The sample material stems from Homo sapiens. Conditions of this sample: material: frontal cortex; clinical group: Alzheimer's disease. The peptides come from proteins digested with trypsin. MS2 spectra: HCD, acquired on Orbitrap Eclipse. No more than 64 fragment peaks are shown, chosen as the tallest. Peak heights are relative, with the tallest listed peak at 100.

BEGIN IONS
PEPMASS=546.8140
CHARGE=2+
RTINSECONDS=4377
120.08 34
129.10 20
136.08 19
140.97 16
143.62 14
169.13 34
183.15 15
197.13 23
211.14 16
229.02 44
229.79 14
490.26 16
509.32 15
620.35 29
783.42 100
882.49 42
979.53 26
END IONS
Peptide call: LPVYQVFAR
Assignment confidence: almost certain
Not ruled out: none
Formula: C53H81N13O12 | Theoretical neutral mass: 1091.6128 Da | Precursor error: +0.6 ppm | Intensity explained: 74% | Bonds covered: 4 of 8 | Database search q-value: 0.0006 | Protein's organism: Homo sapiens | Precursor neutral mass: 1091.613 Da | Order not fixed by the main ion series: Q5-R9
Labelled peaks: y6 (783.42), y7 (882.49), immonium F (120.08), internal PV-28 (169.13), y5 (620.35), y8 (979.53), internal PV (197.13), immonium Y (136.08), y8^2+ (490.26), b2 (211.14), a2 (183.15)